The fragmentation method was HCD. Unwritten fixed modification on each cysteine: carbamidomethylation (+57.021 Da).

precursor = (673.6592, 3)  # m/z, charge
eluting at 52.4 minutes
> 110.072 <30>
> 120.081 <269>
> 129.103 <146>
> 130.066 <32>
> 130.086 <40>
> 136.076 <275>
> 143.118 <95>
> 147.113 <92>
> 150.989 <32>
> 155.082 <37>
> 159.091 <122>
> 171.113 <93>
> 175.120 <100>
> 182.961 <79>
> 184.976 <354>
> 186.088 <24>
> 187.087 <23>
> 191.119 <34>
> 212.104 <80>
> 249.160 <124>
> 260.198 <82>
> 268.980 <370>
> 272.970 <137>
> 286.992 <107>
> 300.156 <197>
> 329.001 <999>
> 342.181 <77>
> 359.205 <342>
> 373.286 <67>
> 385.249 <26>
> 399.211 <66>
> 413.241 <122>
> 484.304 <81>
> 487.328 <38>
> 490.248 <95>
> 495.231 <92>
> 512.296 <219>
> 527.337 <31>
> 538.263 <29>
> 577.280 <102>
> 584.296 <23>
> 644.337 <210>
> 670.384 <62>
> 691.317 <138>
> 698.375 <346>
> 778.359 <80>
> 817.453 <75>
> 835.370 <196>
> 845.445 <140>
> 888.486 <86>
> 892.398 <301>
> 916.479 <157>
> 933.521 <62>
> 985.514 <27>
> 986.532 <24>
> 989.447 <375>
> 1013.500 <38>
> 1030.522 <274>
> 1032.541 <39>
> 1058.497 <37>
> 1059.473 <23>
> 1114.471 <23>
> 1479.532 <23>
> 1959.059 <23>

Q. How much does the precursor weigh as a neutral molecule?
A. The neutral mass is 2017.956 Da, from (m/z − 1.00728) × 3.

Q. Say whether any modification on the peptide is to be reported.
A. Negative.

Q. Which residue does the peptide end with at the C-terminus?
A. Arginine (R)

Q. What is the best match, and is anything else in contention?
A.
1. RQNLWFANPGGSNSMPSR | almost certain, 99%

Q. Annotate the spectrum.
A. 120.081 [F immonium], 155.082 [internal PG], 159.091 [W immonium], 175.120 [y1], 186.088 [internal AN], 212.104 [internal NP], 342.181 [y3-NH3], 359.205 [y3], 399.211 [b3], 484.304 [a4], 490.248 [y4], 495.231 [y10^2], 512.296 [b4], 577.280 [y5], 584.296 [b10-NH3^2], 670.384 [a5], 691.317 [y6], 698.375 [b5], 778.359 [y7], 817.453 [a6], 835.370 [y8], 845.445 [b6], 888.486 [a7], 892.398 [y9], 916.479 [b7], 989.447 [y10], 1013.500 [b8-NH3], 1030.522 [b8]

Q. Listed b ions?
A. b3, b4, b5, b6, b7 and b8.

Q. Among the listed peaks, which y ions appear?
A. y1, y3, y4, y5, y6, y7, y8, y9 and y10.